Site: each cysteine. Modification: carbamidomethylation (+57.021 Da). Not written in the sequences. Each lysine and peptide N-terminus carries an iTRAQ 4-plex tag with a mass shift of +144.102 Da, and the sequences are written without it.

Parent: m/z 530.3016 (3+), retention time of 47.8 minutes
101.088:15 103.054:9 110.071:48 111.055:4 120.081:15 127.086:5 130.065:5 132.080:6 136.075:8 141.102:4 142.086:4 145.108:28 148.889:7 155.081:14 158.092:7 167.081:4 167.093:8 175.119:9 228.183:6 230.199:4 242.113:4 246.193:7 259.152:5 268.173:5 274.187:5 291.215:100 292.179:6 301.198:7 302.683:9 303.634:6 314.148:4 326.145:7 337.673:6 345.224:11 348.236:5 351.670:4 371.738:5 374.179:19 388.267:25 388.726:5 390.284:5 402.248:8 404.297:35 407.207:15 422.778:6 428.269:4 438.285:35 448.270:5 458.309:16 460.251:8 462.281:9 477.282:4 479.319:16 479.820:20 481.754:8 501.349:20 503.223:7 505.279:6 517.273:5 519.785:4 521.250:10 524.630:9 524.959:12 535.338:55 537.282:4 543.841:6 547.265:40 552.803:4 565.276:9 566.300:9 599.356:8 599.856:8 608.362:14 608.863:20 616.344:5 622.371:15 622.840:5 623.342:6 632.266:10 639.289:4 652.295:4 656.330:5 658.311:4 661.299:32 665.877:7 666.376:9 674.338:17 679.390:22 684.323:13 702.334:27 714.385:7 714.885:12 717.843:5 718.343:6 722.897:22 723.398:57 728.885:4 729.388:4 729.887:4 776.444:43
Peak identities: y1 +R 175.119; y3 +LG 345.224; y4 +L 458.309; y6 2+ +NK 422.778; y7 2+ +L 479.319; y8 2+ +E 543.841; y9 2+ +E 608.362; y10 2+ +D 665.877; b1 +N 259.152; b2 +D 374.179; b3 +E 503.223; b4 +E 632.266; b7 2+ +LNK 566.300; b8 2+ +L 622.840; y1-NH3 158.092; y9-H2O 2+ 599.356; precursor-NH3 3+ 524.630; tag ion 145.108; precursor-NH3 3+ M+1 524.959; y9-H2O 2+ M+1 599.856; y9 2+ M+1 608.863; b8 2+ M+1 623.342; y10 2+ M+1 666.376
What it could be:
- NDEELNKLLGR (very high)
Monoisotopic mass: 1587.8824 Da | Share of listed intensity explained: 20% | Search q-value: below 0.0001 | Observed mass: 1587.883 Da | Order not fixed by the main ion series: N6-K7, L9-G10

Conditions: The sample under study is from Homo sapiens. The sample: material: brain vessel tissue; groups in itraq mix: control and three intracranial aneurysm subgroups (pooled). Digestion was done with trypsin. Fragmentation was carried out by HCD, with LTQ Orbitrap as the instrument.